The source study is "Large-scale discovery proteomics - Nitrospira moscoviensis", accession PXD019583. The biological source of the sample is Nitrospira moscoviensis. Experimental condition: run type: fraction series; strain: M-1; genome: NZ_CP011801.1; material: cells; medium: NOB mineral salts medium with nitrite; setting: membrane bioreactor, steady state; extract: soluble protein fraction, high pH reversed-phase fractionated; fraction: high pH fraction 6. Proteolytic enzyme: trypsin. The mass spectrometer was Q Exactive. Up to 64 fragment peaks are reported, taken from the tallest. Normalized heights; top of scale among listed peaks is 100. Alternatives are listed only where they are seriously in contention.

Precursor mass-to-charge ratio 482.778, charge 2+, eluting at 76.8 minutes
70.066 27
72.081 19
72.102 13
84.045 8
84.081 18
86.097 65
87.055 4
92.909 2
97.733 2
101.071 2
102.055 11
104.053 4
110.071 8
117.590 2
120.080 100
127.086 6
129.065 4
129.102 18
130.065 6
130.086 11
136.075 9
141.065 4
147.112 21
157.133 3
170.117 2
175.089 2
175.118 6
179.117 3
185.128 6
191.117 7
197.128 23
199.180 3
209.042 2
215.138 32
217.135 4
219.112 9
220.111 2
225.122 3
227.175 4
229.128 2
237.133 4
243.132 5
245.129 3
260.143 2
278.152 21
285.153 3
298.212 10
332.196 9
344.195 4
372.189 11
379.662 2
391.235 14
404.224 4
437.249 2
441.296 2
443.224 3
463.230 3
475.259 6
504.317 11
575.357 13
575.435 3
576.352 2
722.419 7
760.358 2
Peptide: ELFAILMK [very strong]
Molecular formula: C46H77N9O11S | Backbone bonds with an ion: 6 of 7 | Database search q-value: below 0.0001 | Protein match: J domain-containing protein (NITMOv2_1030, A0A0K2G918)
Identified fragments:
70.066 27 ?
72.081 19 ?
72.102 13 ?
84.045 8 imm E-H2O
84.081 18 imm K-NH3
86.097 65 imm L/I
87.055 4 ?
92.909 2 ?
97.733 2 ?
101.071 2 ?
102.055 11 a(1)
104.053 4 imm M
110.071 8 ?
117.590 2 ?
120.080 100 imm F
127.086 6 ?
129.065 4 ?
129.102 18 y(1)-H2O
130.065 6 ?
130.086 11 y(1)-NH3
136.075 9 ?
141.065 4 ?
147.112 21 y(1)
157.133 3 int(AI-CO)
170.117 2 ?
175.089 2 ?
175.118 6 ?
179.117 3 ?
185.128 6 int(AI)
191.117 7 int(FA-CO)
197.128 23 ?
199.180 3 int(IL-CO)
209.042 2 ?
215.138 32 a(2)
217.135 4 int(LM-CO)
219.112 9 int(FA)
220.111 2 ?
225.122 3 b(2)-H2O
227.175 4 int(IL)
229.128 2 ?
237.133 4 ?
243.132 5 b(2)
245.129 3 int(LM)
260.143 2 y(2)-H2O
278.152 21 y(2)
285.153 3 ?
298.212 10 int(AIL)
332.196 9 int(LFA)
344.195 4 ?
372.189 11 b(3)-H2O
379.662 2 ?
391.235 14 y(3)
404.224 4 ?
437.249 2 ?
441.296 2 ?
443.224 3 b(4)-H2O
463.230 3 ?
475.259 6 ?
504.317 11 y(4)
575.357 13 y(5)
575.435 3 ?
576.352 2 ?
722.419 7 y(6)
760.358 2 ?